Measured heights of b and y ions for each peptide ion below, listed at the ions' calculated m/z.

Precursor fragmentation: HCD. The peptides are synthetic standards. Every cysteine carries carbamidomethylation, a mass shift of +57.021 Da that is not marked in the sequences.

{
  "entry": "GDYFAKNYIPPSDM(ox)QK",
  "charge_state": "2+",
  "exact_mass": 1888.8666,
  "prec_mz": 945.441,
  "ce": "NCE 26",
  "Mz": [336.119, 422.207, 554.225, 682.320, 721.319, 796.362, 818.371, 859.416, 931.455, 959.426, 1072.510, 1094.519, 1169.563, 1208.562, 1336.657],
  "abundance": [2.2, 3.2, 9.0, 2.3, 3.1, 2.6, 100.0, 8.6, 10.7, 9.7, 40.3, 2.9, 2.0, 7.6, 2.0],
  "label": ["b3", "y3", "b5", "b6", "y6", "b7", "y7", "y14²⁺", "y8", "b8", "b9", "y9", "b10", "y10", "y11"]
}

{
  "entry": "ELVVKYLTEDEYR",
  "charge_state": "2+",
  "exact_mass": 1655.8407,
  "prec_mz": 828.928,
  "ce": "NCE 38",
  "Mz": [175.119, 243.134, 338.182, 342.202, 423.260, 441.271, 467.225, 582.252, 608.796, 711.294, 732.429, 812.342, 925.426, 1088.490, 1216.584, 1315.653, 1414.721],
  "abundance": [19.2, 100.0, 37.0, 31.3, 0.5, 2.4, 34.0, 13.4, 4.2, 7.5, 3.2, 27.3, 37.9, 69.4, 36.3, 17.6, 3.6],
  "label": ["y1", "b2", "y2", "b3", "b7²⁺", "b4", "y3", "y4", "y9²⁺", "y5", "b6", "y6", "y7", "y8", "y9", "y10", "y11"]
}

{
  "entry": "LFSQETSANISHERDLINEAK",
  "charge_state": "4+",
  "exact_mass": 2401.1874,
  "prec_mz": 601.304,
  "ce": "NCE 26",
  "Mz": [147.113, 218.150, 261.160, 537.281, 599.974, 612.820, 642.989, 656.336, 685.675, 686.008, 712.878, 714.686, 763.708, 769.900, 805.418, 848.934, 899.458, 963.979, 1071.525],
  "abundance": [7.3, 9.4, 25.4, 3.5, 11.0, 3.8, 14.4, 18.8, 4.7, 8.9, 3.5, 100.0, 32.0, 14.6, 9.6, 21.1, 32.3, 52.4, 3.0],
  "label": ["y1", "y2", "b2", "y14³⁺", "y16³⁺", "y10²⁺", "y17³⁺", "y11²⁺", "y18³⁺", "b18³⁺", "y12²⁺", "y19³⁺", "y20³⁺", "y13²⁺", "y14²⁺", "y15²⁺", "y16²⁺", "y17²⁺", "y19²⁺"]
}

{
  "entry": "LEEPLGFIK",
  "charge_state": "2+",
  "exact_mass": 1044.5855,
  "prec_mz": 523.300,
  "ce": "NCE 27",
  "Mz": [147.113, 243.134, 260.197, 289.189, 337.715, 372.177, 402.237, 407.265, 464.287, 466.758, 469.229, 577.371, 582.313, 639.335, 674.424, 803.466, 899.487, 932.509],
  "abundance": [5.4, 100.0, 6.1, 1.3, 11.4, 19.3, 1.3, 2.6, 15.6, 0.8, 0.7, 5.4, 0.5, 1.3, 97.5, 86.7, 1.0, 29.1],
  "label": ["y1", "b2", "y2", "y5²⁺", "y6²⁺", "b3", "y7²⁺", "y3", "y4", "y8²⁺", "b4", "y5", "b5", "b6", "y6", "y7", "b8", "y8"]
}

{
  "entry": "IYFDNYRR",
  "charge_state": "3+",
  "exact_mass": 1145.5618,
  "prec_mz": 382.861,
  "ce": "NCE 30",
  "Mz": [175.119, 247.645, 277.155, 304.667, 362.180, 435.714, 517.246, 539.250],
  "abundance": [28.6, 1.5, 1.8, 62.0, 9.6, 69.8, 100.0, 4.7],
  "label": ["y1", "y3²⁺", "b2", "y4²⁺", "y5²⁺", "y6²⁺", "y7²⁺", "b4"]
}

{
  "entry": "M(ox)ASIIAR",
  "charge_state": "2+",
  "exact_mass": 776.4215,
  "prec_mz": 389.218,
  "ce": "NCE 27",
  "Mz": [175.119, 219.080, 236.666, 246.156, 306.112, 359.240, 472.324, 559.356, 630.393],
  "abundance": [15.3, 36.0, 0.9, 26.4, 5.7, 47.6, 30.0, 100.0, 31.8],
  "label": ["y1", "b2", "y4²⁺", "y2", "b3", "y3", "y4", "y5", "y6"]
}